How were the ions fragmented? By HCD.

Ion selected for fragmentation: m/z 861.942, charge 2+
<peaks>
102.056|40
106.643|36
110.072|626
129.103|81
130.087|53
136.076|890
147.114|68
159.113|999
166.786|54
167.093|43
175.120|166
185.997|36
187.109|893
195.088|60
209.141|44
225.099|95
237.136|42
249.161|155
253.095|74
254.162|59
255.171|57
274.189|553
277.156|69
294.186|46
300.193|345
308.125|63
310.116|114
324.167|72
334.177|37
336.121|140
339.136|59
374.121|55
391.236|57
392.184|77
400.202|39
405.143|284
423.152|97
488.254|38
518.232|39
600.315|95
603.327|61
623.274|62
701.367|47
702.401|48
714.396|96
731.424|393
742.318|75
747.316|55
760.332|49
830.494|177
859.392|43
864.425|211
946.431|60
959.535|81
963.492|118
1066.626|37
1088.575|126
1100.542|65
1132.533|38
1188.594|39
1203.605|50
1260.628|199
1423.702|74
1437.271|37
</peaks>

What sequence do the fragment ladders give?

The 2+ precursor ion, m/z 861.942, has neutral mass 1721.869 Da.

In the y series, reading runs from the C-terminus and begins at water plus a proton (19.018):
y1 147.114: +128.096 = K
y2 294.186: +147.072 = F
y3 391.236: +97.050 = P
y ion 731.424: +340.188 = unidentified residues
y ion 830.494: +99.070 = V
y ion 959.535: +129.041 = E
y ion 1088.575: +129.040 = E
y ion 1203.605: +115.030 = D
y ion 1260.628: +57.023 = G
y ion 1423.702: +163.074 = Y
MH+ - last y ion: 299.17 = a mass that would fit L/I + W

Beginning at a proton (1.007), read the b ions from the N-terminus:
b2 187.109: +186.102 = a mass that would fit S + V
b3 300.193: +113.084 = L/I

These steps get as far as <gap 186.102>LYGDEEV<gap 340.188>PFK, leaving the gaps open. Any L could be I.

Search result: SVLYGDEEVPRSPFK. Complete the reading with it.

The gap of 186.102 is SV, calculated 186.100.
The gap of 340.188 is PRS, calculated 340.186.
The peptide's calculated mass is 1721.862 Da.

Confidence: 0.99
Peak labels: 147.114 [y1]; 294.186 [y2]; 391.236 [y3]; 731.424 [y6]; 830.494 [y7]; 959.535 [y8]; 1088.575 [y9]; 1203.605 [y10]; 1260.628 [y11]; 1423.702 [y12]; 187.109 [b2]; 300.193 [b3]; 129.103 [y1-H2O]; 130.087 [y1-NH3]; 277.156 [y2-NH3]; 714.396 [y6-NH3]; 159.113 [a2]; 254.162 [int(PR)]; 334.177 [int(LYG)]; 336.121 [int(YGD)]; 374.121 [int(DEE)]; 102.056 [imm(E)]; 136.076 [imm(Y)]